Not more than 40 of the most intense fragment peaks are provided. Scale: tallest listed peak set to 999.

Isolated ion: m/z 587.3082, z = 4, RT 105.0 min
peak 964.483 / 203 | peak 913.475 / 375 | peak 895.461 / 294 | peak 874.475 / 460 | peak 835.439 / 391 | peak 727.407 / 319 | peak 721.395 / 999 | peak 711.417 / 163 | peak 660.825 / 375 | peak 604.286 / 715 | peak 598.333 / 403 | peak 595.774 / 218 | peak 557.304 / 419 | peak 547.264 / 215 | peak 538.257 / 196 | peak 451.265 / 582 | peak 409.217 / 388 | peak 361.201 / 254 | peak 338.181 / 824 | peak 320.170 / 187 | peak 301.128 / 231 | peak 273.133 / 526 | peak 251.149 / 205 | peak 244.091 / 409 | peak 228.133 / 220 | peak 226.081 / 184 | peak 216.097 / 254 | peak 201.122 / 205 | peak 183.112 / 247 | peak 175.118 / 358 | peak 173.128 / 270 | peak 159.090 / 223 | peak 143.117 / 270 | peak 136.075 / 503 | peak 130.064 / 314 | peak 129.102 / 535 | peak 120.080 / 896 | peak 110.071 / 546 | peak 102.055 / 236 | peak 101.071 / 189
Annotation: 102.055 -> imm(E), 110.071 -> imm(H), 120.080 -> imm(F), 136.075 -> imm(Y), 173.128 -> a2+, 175.118 -> y1+, 183.112 -> b2-H2O+, 201.122 -> b2+, 216.097 -> NE-CO internal, 226.081 -> NE-H2O internal, 228.133 -> LN internal, 244.091 -> NE internal, 251.149 -> IH internal, 320.170 -> b3-H2O+, 338.181 -> b3+, 361.201 -> y6++, 409.217 -> y3+, 451.265 -> b4+, 538.257 -> y9-H2O++, 547.264 -> y9++, 595.774 -> y10-NH3++, 598.333 -> b5+, 604.286 -> y10++, 660.825 -> y11++, 711.417 -> b6+, 721.395 -> y6+, 835.439 -> y7+, 895.461 -> b8-H2O+, 913.475 -> b8+, 964.483 -> y8+
Ranking:
1. SIHLFIDSLLNEENPSKAYR: firm
Modified residues: none
Chemical formula: C105H164N28O33
Theoretical neutral mass: 2345.2016 Da
Mass error: +0.9 ppm
Intensity explained: 76%
Bond coverage: 14 of 19
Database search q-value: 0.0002
Protein: Lipoprotein lipase (Lpl, P11152)
Taxon: Mus musculus
Neutral mass: 2345.204 Da
Residues the ladder does not order: S1-I2, D7-S8, P15-K17, A18-Y19

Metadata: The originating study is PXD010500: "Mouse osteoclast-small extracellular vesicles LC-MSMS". Sample from Mus musculus. Serial centrifugation of culture supernatant, 100,000 g pellet; NP-40 lysis, DTT/iodoacetamide, two-step trypsin digestion; C18 nanoLC 220 min gradient, Q Exactive data-dependent top15 HCD. Sample conditions: strain: RAW264.7; material: small extracellular vesicles from maturing osteoclasts; treatment: RANKL 100 ng/mL and M-CSF 10 ng/mL; medium: alpha-MEM with 10% FBS; extract: 100,000 g pellet, tryptic digest. Cleavage enzyme: trypsin. These spectra were measured on Q Exactive.